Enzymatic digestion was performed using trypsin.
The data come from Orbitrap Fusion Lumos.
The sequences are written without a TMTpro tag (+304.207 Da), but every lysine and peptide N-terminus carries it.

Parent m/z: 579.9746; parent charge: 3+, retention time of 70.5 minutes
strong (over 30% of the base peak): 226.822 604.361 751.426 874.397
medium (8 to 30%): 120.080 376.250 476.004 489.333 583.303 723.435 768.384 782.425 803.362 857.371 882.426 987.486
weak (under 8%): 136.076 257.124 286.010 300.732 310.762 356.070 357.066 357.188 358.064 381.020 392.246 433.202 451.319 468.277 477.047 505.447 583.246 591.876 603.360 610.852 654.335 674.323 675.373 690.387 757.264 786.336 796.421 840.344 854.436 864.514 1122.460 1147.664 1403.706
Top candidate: ALDFIAERENQQ
Confidence: 0.99
Precursor mass error: +0.1 ppm; Share of listed intensity explained: 54%; Bond coverage: 10 of 11; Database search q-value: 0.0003; Order not shown by the fragments: N10-Q11
Peak identities: 674.323 (y5), 803.362 (y6), 874.397 (y7), 987.486 (y8), 376.250 (b1), 489.333 (b2), 604.361 (b3), 751.426 (b4), 864.514 (b5), 610.852 (b8++), 675.373 (b9++), 796.421 (b11++), 257.124 (y2-H2O), 786.336 (y6-NH3), 857.371 (y7-NH3), 723.435 (a4), 357.188 (internal-AER), 120.080 (imm(F))